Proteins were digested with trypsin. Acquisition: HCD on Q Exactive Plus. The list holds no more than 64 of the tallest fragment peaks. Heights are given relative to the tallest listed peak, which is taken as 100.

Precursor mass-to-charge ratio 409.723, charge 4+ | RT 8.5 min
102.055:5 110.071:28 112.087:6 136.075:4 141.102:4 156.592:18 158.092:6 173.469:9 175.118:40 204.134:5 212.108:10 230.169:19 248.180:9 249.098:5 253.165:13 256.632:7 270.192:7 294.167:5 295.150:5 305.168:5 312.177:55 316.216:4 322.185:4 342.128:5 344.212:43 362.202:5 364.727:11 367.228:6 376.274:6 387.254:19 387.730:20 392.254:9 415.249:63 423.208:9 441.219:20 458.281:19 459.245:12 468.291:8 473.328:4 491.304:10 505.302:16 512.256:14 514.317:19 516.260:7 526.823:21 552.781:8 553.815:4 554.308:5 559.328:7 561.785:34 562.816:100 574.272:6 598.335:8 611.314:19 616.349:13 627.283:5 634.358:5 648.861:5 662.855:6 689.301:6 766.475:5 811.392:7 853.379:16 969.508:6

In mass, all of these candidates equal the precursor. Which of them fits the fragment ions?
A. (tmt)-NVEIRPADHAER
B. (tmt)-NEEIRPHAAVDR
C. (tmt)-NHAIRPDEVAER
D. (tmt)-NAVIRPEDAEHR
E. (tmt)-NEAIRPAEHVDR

D fits best. Matches among the b and y ions: 7 for A, 2 for B, 3 for C, 18 for D and 2 for E.

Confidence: very strong, 99%
Ion assignments:
562.816  b8²⁺
415.249  b2
312.177  y2
344.212  b1
175.118  y1
561.785  y9²⁺
110.071  H immonium
441.219  y3
387.254  a2
230.169  whole tag
514.317  b3
611.314  y10²⁺
156.592  y2²⁺
505.302  b7²⁺
853.379  y7
512.256  y4
212.108  y3-H2O²⁺
392.254  b5²⁺
423.208  y3-H2O
598.335  b9²⁺
552.781  y9-H2O²⁺
270.192  internal IR
256.632  y4²⁺
662.855  b10²⁺
158.092  y1-NH3
112.087  R-NH3 immonium
627.283  y5
102.055  E immonium
554.308  b8-NH3²⁺
294.167  y2-H2O
342.128  internal PED
295.150  y2-NH3
766.475  b5-NH3
553.815  b8-H2O²⁺
316.216  a1